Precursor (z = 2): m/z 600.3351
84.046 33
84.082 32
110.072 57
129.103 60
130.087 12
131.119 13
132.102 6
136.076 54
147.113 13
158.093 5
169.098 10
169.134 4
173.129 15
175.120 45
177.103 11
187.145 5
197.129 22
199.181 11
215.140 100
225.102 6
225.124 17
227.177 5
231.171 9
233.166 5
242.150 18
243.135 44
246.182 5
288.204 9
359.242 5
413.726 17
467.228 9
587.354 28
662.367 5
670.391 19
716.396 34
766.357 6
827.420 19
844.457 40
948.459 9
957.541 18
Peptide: ELLQES(fo)ALIR
Reliability: 85%
Calculated mass: 1198.6558 Da
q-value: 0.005
Protein's organism: Homo sapiens
Measured neutral mass: 1198.656 Da
Residues the ladder does not order: E1-L2, S6-L8
Marked peaks: 175.12 is y1; 288.20 is y2; 587.35 is y5; 716.40 is y6; 844.46 is y7; 957.54 is y8; 243.14 is b2; 158.09 is y1-NH3; 413.73 is y7-H2O^2+; 225.12 is b2-H2O; 215.14 is a2; 199.18 is int LL-CO; 227.18 is int LL; 242.15 is int LQ; 84.05 is immonium E-H2O

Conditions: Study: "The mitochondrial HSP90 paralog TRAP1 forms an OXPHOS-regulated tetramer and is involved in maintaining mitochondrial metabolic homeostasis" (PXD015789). The sample originates from Homo sapiens. Sample conditions: strain: HEK293T; material: mitochondrial lysate pull-down; treatment: bait: TRAP1 ΔStrap (hyperactive ATPase). Digestion of the proteins employed trypsin. How were the spectra acquired? On Q Exactive, using HCD.